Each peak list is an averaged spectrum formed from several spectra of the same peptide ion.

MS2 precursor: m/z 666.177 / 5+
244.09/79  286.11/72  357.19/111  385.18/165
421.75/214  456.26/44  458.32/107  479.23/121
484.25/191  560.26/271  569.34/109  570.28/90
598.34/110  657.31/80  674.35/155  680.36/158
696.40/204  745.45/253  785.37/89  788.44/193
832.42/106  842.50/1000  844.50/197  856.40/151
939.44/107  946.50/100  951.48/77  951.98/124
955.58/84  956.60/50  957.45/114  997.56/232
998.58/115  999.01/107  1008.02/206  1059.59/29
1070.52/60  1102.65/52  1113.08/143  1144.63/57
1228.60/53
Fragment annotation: 458.32 -> y(4), 745.45 -> y(7), 842.50 -> y(8), 421.75 -> y(8)++, 955.58 -> y(9), 1102.65 -> y(10), 560.26 -> b(5), 657.31 -> b(6), 785.37 -> b(7), 856.40 -> b(8), 957.45 -> b(9), 479.23 -> b(9)++, 1070.52 -> b(10), 1228.60 -> b(12), 951.48 -> b(18)++, 1008.02 -> b(19)++, 1113.08 -> b(21)++, 939.44 -> b(9)-H2O, 570.28 -> b(11)-H2O++, 999.01 -> b(19)-H2O++, 286.11 -> PGM internal, 385.18 -> PGMV internal, 484.25 -> PGMVV internal, 674.35 -> PPRPPE internal, 951.98 -> b(18)++ iso1, 956.60 -> y(9) iso1
Suggested sequence: KSESQPQATLSAPPRPPELPLFLPGMVVLVK
Certainty: 0.90
Molecular formula: C153H252N38O42S | Matched intensity: 69% | Cleavages seen: 14 of 30

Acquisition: The sample was taken from Zea mays. Fragmentation method: CID.